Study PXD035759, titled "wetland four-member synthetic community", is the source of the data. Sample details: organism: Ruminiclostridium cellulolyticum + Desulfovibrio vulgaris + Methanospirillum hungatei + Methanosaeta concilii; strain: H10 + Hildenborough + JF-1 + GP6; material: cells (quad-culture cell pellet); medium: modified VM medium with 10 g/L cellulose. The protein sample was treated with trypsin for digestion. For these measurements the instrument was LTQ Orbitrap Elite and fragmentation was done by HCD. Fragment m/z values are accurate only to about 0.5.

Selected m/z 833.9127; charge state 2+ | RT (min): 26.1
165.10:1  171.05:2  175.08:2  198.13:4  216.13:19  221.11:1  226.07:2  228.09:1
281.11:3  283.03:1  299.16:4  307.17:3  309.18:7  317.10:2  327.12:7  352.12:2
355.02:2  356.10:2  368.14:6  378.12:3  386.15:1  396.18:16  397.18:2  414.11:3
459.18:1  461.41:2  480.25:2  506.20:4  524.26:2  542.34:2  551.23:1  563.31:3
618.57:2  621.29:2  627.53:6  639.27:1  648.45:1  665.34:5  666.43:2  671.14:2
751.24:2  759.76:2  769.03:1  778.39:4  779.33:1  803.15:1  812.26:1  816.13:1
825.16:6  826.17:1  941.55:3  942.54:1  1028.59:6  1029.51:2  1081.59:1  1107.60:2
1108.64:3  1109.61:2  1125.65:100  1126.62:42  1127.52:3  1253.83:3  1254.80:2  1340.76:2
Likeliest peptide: AD[Dehydrated]GTSKPSYINTFQR
Chance of being right: 85%
Modified residues: dehydration on D2
Chemical formula: C73H111N21O24
Calculated monoisotopic mass: 1665.8111 Da
Mass error: -0.1 ppm
Intensity explained: 74%
Backbone bonds with an ion: 9 of 14
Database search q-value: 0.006
Source protein: Endoglucanase F (celCCF, P37698)
Location: 197-211
Taxon: Ruminiclostridium cellulolyticum
Annotated peaks: 175.08 is y1, 198.13 is a3, 226.07 is b3, 299.16 is a4, 309.18 is b4-18, 327.12 is b4, 396.18 is b5-18, 397.18 is b5-18 13C, 414.11 is b5, 563.31 is y9^2, 627.53 is y10^2, 665.34 is y5, 666.43 is y5 13C, 778.39 is y6, 779.33 is y6 13C, 825.16 is parent-18^2, 941.55 is y7, 942.54 is y7 13C, 1028.59 is y8, 1029.51 is y8 13C, 1107.60 is y9-18, 1108.64 is y9-17, 1109.61 is y9-17 13C, 1125.65 is y9, 1126.62 is y9 13C, 1253.83 is y10, 1254.80 is y10 13C